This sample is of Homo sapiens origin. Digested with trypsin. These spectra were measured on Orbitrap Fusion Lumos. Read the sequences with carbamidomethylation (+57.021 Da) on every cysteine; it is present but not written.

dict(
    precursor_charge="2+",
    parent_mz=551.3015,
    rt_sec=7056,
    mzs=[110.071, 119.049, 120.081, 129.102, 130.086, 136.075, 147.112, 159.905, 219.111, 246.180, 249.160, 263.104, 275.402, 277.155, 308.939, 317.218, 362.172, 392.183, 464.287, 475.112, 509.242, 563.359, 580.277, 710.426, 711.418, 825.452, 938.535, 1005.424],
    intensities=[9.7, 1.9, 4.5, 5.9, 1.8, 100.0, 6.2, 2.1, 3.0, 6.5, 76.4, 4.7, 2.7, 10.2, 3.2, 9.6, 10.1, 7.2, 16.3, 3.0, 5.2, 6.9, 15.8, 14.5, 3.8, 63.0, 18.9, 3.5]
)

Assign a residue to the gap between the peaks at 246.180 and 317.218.
Delta = 71.038; match: alanine (A) (residue mass 71.037).

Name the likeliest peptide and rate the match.
* YLDFVFAVK (prob. 99%)

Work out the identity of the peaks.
[(120.081, "immonium F"), (129.102, "y1-18"), (130.086, "y1-17"), (136.075, "immonium Y"), (147.112, "y1"), (219.111, "int. FA"), (246.180, "y2"), (249.160, "a2"), (263.104, "int. DF"), (277.155, "b2"), (317.218, "y3"), (362.172, "int. DFV"), (392.183, "b3"), (464.287, "y4"), (509.242, "int. DFVF"), (563.359, "y5"), (710.426, "y6"), (825.452, "y7"), (938.535, "y8")]

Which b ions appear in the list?
b2 and b3.

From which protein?
Lysosome-associated membrane glycoprotein 2 (LAMP2, P13473), residues 281 to 289.

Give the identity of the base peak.
You are looking at immonium Y at m/z 136.075, which corresponds to the immonium ion of tyrosine.

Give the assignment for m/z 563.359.
That peak, m/z 563.359, is y5: the last 5 residues (VFAVK), charge 1+.